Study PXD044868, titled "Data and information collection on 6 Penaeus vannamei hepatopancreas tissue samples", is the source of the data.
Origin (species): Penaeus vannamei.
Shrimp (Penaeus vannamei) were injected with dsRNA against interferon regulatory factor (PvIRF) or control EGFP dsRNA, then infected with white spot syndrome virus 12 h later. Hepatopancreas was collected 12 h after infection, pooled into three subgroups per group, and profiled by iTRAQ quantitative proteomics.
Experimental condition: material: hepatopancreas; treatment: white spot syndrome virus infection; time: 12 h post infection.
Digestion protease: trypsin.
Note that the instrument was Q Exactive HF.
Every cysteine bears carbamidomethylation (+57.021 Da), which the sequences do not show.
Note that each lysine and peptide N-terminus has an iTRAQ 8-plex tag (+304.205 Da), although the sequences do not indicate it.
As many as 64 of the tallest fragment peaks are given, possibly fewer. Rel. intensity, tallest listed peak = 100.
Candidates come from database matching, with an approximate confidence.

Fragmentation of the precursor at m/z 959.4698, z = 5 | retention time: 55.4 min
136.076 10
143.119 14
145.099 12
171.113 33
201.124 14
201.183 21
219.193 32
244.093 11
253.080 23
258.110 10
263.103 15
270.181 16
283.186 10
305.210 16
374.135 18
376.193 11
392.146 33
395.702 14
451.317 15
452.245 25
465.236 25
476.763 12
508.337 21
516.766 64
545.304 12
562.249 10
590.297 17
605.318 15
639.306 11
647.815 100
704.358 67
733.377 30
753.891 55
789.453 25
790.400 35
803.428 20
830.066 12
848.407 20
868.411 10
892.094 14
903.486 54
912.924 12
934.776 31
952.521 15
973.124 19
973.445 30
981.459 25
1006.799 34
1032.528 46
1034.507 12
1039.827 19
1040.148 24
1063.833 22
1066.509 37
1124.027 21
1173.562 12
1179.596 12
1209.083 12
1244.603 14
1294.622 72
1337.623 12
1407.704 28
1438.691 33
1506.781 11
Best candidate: GNEQGLEFDLVVAVTDGAADAAVDGLHENTEFN[+0.9840]HYGSHGK
Certainty: 0.60
Not ruled out: GNEQGLEFDLVVAVTDGAADAAVDGLHEN[+0.9840]TEFNHYGSHGK (confidence 0.35)
Ion assignments under the best match:
  136.076 Y immonium
  143.119 internal GL-28
  171.113 internal GL
  201.124 internal VT
  244.093 internal NE
  258.110 internal EQ
  263.103 internal FD
  270.181 internal VVA
  374.135 internal EFD-18
  392.146 internal EFD
  451.317 y1
  476.763 y6^2
  508.337 y2
  605.318 b3
  733.377 b4
  789.453 y5
  790.400 b5
  830.066 y20^3
  848.407 y12^2
  868.411 y21^3
  892.094 y22^3
  903.486 b6
  912.924 y13^2
  934.776 y24^3
  952.521 y6
  973.124 y25^3
  981.459 y14^2
  1006.799 y26^3
  1032.528 b7
  1039.827 y27^3
  1066.509 y16^2
  1124.027 y17^2
  1173.562 y18^2
  1179.596 b8
  1209.083 y19^2
  1244.603 y20^2
  1294.622 b9
  1337.623 y22^2
  1407.704 b10
  1506.781 b11